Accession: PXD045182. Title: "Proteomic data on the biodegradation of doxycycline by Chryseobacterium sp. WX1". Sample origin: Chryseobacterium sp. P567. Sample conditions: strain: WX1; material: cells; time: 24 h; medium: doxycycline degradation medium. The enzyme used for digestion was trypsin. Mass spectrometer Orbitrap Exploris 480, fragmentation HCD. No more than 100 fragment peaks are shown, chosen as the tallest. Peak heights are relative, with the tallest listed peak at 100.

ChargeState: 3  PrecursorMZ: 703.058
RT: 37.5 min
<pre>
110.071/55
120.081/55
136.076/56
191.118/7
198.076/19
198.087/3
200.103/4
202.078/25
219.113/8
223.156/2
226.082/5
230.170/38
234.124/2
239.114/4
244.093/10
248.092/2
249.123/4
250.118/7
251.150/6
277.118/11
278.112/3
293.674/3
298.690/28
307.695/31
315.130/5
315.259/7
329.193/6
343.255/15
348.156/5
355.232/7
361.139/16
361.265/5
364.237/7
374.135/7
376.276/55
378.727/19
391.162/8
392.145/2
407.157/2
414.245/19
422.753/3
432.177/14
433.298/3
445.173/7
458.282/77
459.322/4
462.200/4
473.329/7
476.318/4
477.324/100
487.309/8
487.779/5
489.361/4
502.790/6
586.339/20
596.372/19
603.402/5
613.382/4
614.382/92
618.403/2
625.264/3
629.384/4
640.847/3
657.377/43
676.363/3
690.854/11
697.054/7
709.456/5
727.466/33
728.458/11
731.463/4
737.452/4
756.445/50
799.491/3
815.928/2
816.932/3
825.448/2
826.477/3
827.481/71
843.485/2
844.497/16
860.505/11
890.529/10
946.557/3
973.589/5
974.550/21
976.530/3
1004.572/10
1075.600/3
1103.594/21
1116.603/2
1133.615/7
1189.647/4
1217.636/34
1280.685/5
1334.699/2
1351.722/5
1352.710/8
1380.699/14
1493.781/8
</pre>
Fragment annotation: {"376.276": "y1", "477.324": "y2", "614.382": "y3", "307.695": "y3²⁺", "727.466": "y4", "364.237": "y4²⁺", "890.529": "y5", "1004.572": "y6", "502.790": "y6²⁺", "1133.615": "y7", "1280.685": "y8", "640.847": "y8²⁺", "1351.722": "y9", "676.363": "y9²⁺", "825.448": "y12²⁺", "343.255": "b1", "458.282": "b2", "586.339": "b3", "657.377": "b4", "756.445": "b5", "827.481": "b6", "974.550": "b7", "1103.594": "b8", "1217.636": "b9", "1380.699": "b10", "1493.781": "b11", "815.928": "b12²⁺", "596.372": "y3-H2O", "298.690": "y3-H2O²⁺", "709.456": "y4-H2O", "355.232": "y4-H2O²⁺", "1334.699": "y9-NH3", "816.932": "y12-NH3²⁺", "315.259": "a1", "629.384": "a4", "799.491": "a6", "946.557": "a7", "1075.600": "a8", "1189.647": "a9", "1352.710": "a10", "697.054": "prec-H2O³⁺", "191.118": "internal AF-CO", "200.103": "internal QA", "219.113": "internal AF", "223.156": "internal LH-CO", "239.114": "internal HT", "244.093": "internal N[Deamidated]Q", "249.123": "internal FE-CO", "250.118": "internal NY-CO", "251.150": "internal LH", "277.118": "internal FE", "278.112": "internal NY", "315.130": "internal N[Deamidated]QA", "348.156": "internal AFE", "391.162": "internal FEN", "407.157": "internal ENY", "462.200": "internal AFEN", "110.071": "immonium H", "120.081": "immonium F", "136.076": "immonium Y", "230.170": "tag ion"}
Ranked matches:
* [TMT6plex]-LN[Deamidated]QAVAFENYLHTK[TMT6plex], probability 99%
Chemical formula: C91[13C]8H153N21[15N]2O27 | Explained intensity: 80% | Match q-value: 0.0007 | Observed mass: 2106.152 Da | Residues whose order the peaks leave open: none